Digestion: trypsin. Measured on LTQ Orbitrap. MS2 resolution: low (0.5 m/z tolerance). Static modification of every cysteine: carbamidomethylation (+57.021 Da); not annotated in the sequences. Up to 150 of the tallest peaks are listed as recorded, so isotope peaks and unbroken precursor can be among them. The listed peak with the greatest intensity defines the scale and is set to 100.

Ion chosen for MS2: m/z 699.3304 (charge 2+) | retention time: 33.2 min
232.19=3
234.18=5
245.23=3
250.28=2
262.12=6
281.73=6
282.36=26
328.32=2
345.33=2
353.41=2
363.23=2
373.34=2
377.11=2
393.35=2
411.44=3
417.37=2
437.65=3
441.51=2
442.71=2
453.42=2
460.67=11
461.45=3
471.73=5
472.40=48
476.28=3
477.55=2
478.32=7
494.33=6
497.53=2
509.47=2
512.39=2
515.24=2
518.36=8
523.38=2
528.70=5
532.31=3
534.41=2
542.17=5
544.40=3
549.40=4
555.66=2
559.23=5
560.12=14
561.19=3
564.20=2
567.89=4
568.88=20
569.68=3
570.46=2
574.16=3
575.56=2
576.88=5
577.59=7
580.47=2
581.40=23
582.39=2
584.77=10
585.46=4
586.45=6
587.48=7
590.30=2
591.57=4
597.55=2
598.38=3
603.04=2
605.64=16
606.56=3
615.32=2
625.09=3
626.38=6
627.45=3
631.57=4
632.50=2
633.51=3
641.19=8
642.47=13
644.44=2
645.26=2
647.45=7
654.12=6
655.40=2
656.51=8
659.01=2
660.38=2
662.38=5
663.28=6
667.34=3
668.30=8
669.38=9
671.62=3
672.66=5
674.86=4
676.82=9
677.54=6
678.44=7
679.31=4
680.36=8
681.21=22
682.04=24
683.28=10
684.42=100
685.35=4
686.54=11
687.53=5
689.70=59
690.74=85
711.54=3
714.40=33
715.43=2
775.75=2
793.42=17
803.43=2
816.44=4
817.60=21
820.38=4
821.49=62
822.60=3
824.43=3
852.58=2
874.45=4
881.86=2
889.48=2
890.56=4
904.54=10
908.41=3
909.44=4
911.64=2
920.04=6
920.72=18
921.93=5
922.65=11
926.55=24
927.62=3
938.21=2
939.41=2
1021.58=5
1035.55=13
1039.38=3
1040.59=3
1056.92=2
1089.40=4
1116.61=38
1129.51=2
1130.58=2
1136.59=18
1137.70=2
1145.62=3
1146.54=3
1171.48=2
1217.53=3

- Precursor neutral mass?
  It comes to 1396.646 Da, via (m/z − 1.00728) × 2.

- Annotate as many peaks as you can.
  245.23 -> b2-17; 262.12 -> b2; 345.33 -> b3-18; 363.23 -> b3; 460.67 -> y8^2; 472.40 -> y4; 478.32 -> b4; 549.40 -> a5; 559.23 -> b5-18; 568.88 -> y10^2; 642.47 -> y11^2; 684.42 -> y6; 685.35 -> y6+i; 690.74 -> p-18^2; 714.40 -> b6; 715.43 -> b6+i; 793.42 -> b7-18; 821.49 -> y7; 822.60 -> y7+i; 909.44 -> b8-17; 920.72 -> y8; 926.55 -> b8; 927.62 -> b8+i; 1035.55 -> y9; 1136.59 -> y10; 1137.70 -> y10+i; 1217.53 -> b11

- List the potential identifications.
  NFTDVHPDYGAR[Label:13C(6)] (very strong)